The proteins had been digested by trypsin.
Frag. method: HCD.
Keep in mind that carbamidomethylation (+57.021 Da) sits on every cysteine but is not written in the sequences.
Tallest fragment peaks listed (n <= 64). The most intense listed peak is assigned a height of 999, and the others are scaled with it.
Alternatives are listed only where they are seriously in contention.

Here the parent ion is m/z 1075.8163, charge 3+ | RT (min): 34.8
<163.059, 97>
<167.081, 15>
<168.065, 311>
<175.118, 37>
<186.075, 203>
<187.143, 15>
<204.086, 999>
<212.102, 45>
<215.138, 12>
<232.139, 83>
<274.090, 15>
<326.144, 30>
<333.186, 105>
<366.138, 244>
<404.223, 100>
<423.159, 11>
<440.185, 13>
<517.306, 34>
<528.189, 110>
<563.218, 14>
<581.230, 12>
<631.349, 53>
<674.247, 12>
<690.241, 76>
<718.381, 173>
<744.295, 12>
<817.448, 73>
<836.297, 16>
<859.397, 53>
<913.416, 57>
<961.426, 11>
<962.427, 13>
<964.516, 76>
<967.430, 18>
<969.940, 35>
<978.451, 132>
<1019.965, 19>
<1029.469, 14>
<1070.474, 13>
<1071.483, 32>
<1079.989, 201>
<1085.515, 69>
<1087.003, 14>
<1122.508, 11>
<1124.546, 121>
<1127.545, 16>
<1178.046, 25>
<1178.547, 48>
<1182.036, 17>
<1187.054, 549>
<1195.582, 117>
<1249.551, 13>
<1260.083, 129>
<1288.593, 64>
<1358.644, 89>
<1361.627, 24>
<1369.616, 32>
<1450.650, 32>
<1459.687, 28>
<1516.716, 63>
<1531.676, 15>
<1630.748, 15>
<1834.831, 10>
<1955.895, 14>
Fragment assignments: HexNAc at 204.086; Y1++ at 1187.054; HexNAc-2H2O at 168.065; HexHexNAc at 366.138; HexNAc-H2O at 186.075; y7 at 718.381; y18++ at 978.451; y10 at 1124.546; y11 at 1195.582; Hex2HexNAc at 528.189; y3 at 333.186; y4 at 404.223; y12 at 1358.644; y2 at 232.139; y9 at 964.516; y8 at 817.448; Y0++ at 1085.515; Y2++ at 1288.593; y14 at 1516.716; Y3+++ at 913.416; y6 at 631.349; Y2+++ at 859.397; y11-NH3 at 1178.547; int PN at 212.102; y1 at 175.118; y18-NH3++ at 969.940; y5 at 517.306; Y4++ at 1450.650; Y3++ at 1369.616; int PNN at 326.144; y13 at 1459.687; y19-H2O++ at 1019.965; Y4+++ at 967.430; a2 at 187.143; Y5++ at 1531.676; y15 at 1630.748; y18 at 1955.895; int PNNN at 440.185; b2 at 215.138
Possible peptides:
1. ITPNNNGTYACFVSNLATGR plus an N-glycan near 1054 Da; its composition is open, taking the precursor as the M+1 isotope peak 0.90